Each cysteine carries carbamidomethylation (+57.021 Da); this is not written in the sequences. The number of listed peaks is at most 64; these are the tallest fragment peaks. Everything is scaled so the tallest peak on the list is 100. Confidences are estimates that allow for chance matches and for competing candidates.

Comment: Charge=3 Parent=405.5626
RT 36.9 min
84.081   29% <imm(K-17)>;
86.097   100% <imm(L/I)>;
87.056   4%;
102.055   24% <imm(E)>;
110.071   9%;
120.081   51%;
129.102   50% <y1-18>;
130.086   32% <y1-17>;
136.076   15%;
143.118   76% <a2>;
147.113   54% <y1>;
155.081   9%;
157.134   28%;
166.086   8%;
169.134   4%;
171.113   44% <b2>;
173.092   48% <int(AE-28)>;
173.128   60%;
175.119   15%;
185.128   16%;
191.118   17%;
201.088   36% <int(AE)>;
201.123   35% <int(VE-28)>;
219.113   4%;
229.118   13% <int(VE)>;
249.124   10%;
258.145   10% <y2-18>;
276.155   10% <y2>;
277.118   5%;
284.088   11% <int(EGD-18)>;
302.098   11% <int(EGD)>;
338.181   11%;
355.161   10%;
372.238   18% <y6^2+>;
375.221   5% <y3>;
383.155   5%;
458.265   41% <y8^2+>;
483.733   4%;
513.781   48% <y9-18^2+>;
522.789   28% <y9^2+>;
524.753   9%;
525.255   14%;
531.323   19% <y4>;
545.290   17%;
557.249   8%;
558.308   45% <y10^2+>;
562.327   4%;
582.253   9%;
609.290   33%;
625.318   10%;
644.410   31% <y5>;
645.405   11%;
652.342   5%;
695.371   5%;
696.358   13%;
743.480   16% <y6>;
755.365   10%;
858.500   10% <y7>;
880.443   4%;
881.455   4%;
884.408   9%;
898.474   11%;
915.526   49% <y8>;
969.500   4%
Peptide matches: {"VAEGDVIRVEK": 0.99}
Modifications: none
Matched intensity: 66%
Bonds covered: 10 of 10
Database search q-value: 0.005
Neutral mass: 1213.666 Da

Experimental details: Digestion enzyme: trypsin.